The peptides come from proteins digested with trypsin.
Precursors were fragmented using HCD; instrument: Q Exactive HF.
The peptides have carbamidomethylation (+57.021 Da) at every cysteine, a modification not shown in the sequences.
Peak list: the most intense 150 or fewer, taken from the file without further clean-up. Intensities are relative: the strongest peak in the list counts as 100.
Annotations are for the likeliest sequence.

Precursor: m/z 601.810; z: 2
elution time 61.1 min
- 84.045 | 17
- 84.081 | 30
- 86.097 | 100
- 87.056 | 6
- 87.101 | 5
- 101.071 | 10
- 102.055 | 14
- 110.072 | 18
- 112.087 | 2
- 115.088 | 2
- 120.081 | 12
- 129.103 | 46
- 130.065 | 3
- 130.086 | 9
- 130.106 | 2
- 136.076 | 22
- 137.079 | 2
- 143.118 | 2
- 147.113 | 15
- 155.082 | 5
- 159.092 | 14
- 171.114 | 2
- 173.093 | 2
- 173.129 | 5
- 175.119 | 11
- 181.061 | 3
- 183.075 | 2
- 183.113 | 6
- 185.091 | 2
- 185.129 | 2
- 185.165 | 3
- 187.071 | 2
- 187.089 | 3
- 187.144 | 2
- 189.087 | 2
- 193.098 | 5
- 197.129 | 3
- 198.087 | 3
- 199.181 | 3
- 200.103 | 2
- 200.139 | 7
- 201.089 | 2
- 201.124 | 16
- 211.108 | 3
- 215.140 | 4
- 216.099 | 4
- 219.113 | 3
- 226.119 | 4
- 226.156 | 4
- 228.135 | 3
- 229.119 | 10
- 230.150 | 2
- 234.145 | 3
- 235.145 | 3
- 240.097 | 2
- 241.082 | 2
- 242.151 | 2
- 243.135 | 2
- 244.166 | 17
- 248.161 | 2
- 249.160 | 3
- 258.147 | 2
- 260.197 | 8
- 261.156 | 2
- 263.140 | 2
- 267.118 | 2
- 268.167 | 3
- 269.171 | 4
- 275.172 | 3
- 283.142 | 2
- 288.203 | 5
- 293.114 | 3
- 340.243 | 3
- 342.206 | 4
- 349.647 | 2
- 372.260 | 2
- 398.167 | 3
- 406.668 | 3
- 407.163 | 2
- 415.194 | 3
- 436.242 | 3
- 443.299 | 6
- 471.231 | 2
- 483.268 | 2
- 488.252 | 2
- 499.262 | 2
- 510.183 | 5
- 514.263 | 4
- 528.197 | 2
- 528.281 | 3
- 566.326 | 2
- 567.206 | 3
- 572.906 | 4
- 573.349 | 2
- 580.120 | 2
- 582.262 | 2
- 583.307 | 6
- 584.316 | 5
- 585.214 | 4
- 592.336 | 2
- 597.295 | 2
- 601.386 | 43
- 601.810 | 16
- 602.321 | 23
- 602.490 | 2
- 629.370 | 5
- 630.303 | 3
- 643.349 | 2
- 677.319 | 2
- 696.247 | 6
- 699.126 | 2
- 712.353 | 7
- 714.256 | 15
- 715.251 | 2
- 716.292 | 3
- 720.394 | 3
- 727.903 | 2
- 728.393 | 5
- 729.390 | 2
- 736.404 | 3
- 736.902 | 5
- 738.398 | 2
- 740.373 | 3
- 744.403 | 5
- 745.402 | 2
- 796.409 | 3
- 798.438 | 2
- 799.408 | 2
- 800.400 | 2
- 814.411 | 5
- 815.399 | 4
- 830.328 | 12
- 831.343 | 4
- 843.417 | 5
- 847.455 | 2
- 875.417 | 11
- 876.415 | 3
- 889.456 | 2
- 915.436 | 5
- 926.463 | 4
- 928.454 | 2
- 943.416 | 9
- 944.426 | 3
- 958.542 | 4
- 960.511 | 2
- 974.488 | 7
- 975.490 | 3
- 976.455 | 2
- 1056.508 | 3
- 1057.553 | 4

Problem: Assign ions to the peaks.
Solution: imm(E-H2O) = 84.045, imm(K-NH3) = 84.081, a1+ = 102.055, imm(F) = 120.081, y1-H2O+ = 129.103, y1-NH3+ = 130.086, y1-H2O+ iso1 = 130.106, imm(Y) = 136.076, imm(Y) iso1 = 137.079, y1+ = 147.113, a2+ = 201.124, b2-H2O+ = 211.108, b2+ = 229.119, y2-H2O+ = 230.150, y2+ = 248.161, y4+ = 436.242, y9-H2O++ = 528.281, y5+ = 583.307, y6+ = 712.353, y7+ = 875.417, y7+ iso1 = 876.415, y8+ = 974.488, y8+ iso1 = 975.490

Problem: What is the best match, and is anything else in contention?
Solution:
1) EVVYEFSTTK [fairly confident, 90%]

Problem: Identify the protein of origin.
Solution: Little elongation complex subunit 1 (ICE1, Q9Y2F5), residues 1954 to 1963.

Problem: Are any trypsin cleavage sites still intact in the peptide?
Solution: No, none.

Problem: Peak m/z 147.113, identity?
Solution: m/z: 147.113 | Ion: y1+ | Description: the last residue (K), charge 1+

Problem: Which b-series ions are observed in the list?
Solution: b2.